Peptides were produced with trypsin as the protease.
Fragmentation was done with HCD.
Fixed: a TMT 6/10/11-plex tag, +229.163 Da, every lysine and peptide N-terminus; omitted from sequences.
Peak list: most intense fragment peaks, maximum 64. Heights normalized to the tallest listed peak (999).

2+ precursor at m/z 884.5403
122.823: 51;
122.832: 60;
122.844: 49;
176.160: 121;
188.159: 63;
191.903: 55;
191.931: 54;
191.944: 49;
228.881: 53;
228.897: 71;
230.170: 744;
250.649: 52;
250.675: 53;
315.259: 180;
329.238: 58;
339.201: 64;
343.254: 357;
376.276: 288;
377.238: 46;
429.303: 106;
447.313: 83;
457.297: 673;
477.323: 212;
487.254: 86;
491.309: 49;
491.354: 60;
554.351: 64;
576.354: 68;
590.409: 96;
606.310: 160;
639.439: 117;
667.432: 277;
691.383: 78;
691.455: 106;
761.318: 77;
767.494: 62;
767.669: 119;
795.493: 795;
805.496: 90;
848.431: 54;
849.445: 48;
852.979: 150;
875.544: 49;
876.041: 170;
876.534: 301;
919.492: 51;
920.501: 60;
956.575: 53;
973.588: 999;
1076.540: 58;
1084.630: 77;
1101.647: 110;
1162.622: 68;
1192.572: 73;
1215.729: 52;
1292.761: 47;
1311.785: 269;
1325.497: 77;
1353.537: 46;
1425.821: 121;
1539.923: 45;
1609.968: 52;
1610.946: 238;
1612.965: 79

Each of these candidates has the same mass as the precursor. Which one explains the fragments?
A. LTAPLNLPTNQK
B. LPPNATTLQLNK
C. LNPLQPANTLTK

Choice C (LNPLQPANTLTK). Matched b and y ions stand at 3 for A, 3 for B and 15 for C.

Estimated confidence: 99%
Assigned peaks: {"230.17": "intact tag", "315.26": "a1", "339.20": "internal PLQ", "343.25": "b1", "376.28": "y1", "429.30": "a2", "457.30": "b2", "477.32": "y2", "554.35": "b3", "590.41": "y3", "639.44": "a4", "667.43": "b4", "691.46": "y4", "767.49": "a5", "795.49": "b5", "805.50": "y5", "876.53": "y6", "973.59": "y7", "1084.63": "y8-17", "1101.65": "y8", "1311.79": "y10", "1425.82": "y11"}